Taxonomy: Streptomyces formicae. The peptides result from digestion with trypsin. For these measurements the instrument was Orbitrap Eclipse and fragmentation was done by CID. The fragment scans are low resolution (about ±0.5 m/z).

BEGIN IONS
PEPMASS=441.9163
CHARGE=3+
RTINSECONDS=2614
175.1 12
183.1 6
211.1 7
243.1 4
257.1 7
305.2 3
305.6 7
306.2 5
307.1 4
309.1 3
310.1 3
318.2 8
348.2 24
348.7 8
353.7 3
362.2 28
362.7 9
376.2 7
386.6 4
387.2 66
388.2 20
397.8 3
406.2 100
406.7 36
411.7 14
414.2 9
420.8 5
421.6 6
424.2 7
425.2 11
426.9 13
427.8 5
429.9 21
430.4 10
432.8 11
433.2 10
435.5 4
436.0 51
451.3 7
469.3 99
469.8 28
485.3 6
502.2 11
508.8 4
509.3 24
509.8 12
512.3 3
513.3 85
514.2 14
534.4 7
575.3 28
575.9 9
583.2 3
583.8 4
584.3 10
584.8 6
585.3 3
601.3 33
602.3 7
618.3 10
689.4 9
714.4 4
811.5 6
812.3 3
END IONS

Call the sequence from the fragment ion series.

Precursor m/z = 441.9163, charge = 3+, neutral mass = 1322.727 Da.

y ladder as read from the C-terminus, with water plus a proton (19.018) as the base:
y1 175.1: +156.1 = R
y3 387.2: +212.1 = tentatively D + P, or L/I + V, order unknown
y4 502.2: +115.0 = D
y5 601.3: +99.1 = V
y6 714.4: +113.1 = L/I
y7 811.5: +97.1 = P
The gap from the last y ion to the whole peptide (MH+) is 512.2, which corresponds to tentatively A + H, after taking off the terminal +304.21, order unknown

The b series goes from the N-terminus, and its starting value is a proton (1.007):
b1 376.2: +375.2 = A with the terminal +304.21
b2 513.3: +137.1 = H

Combined: [TMTpro]-AHPLVD<gap 212.1>R. These steps give only the mass of each gap. L stands for leucine or isoleucine, which have the same mass.

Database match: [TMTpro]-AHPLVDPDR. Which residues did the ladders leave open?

212.1 Da is PD, whose residues add up to 212.080.
Its calculated mass is 1322.727 Da, and the precursor gives 1322.727.

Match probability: 99%
Ions assigned: 175.1 y1, 257.1 b2++, 305.6 b3++, 348.2 a1, 362.2 b4++, 376.2 b1, 387.2 y3, 388.2 y3 isotope, 406.2 y7++, 411.7 b5++, 436.0 precursor-H2O+++, 469.3 b6++, 485.3 a2, 502.2 y4, 513.3 b2, 514.2 b2 isotope, 575.3 b8++, 584.3 y5-NH3, 601.3 y5, 602.3 y5 isotope, 714.4 y6, 811.5 y7, 812.3 y7 isotope